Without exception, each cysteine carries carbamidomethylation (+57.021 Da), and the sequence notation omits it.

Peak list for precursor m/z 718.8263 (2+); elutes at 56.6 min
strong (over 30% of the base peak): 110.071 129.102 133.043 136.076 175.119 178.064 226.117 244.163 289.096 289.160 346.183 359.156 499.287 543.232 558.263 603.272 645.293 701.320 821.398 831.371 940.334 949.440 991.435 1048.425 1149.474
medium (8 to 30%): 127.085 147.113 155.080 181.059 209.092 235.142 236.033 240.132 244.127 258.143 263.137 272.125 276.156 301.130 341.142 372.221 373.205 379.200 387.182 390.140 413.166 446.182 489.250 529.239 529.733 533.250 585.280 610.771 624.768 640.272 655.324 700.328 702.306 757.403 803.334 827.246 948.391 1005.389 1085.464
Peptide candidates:
#1 DKDSPNQYHYVA - 99%
Modified residues: none | Molecular formula: C63H89N17O22 | Theoretical neutral mass: 1435.6368 Da | Error: +0.9 ppm | Explained intensity: 20% | Cleavages seen: 7 of 11 | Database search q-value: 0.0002
Peaks accounted for: imm(H) = 110.071, imm(Y) = 136.076, b2-H2O = 226.117, b2 = 244.127, b3-H2O = 341.142, b3 = 359.156, b4 = 446.182, y4 = 489.250, b5 = 543.232, b10++ = 624.768, b8 = 948.391, b9 = 1085.464

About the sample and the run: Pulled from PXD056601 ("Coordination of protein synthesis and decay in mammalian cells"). Sample species: Mus musculus. Protein cleavage by trypsin. Measured on Orbitrap Exploris 480 (HCD).